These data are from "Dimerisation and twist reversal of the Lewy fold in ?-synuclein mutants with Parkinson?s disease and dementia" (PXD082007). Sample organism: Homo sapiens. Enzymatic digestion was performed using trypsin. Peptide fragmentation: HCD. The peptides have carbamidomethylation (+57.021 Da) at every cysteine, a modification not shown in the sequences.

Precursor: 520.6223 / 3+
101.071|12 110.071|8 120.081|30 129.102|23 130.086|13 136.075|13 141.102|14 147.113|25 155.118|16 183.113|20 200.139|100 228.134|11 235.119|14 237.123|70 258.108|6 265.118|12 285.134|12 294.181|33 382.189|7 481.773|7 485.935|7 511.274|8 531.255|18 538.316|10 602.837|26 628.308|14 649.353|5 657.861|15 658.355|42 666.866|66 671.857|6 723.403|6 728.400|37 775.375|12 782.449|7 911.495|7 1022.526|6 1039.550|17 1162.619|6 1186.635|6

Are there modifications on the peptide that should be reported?
No, none.

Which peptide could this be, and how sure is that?
1. NIQELLRAAQEFK | 99%

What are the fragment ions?
101.071 -> imm Q | 120.081 -> imm F | 129.102 -> y1-H2O | 130.086 -> y1-NH3 | 147.113 -> y1 | 200.139 -> a2 | 228.134 -> b2 | 258.108 -> int. QE | 294.181 -> y2 | 481.773 -> y8++ | 538.316 -> y9++ | 602.837 -> y10++ | 657.861 -> y11-H2O++ | 658.355 -> y11-NH3++ | 666.866 -> y11++ | 723.403 -> y12++

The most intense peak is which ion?
The signal at m/z 200.139 is annotated a2: the first 2 residues (NI), charge 1+, minus CO.

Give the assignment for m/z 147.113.
m/z 147.113 is labelled y1, which refers to the last residue (K), charge 1+.

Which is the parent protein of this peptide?
ARF GTPase-activating protein GIT1 (GIT1, Q9Y2X7), residues 655 to 667.

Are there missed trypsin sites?
Yes, 1: after R7.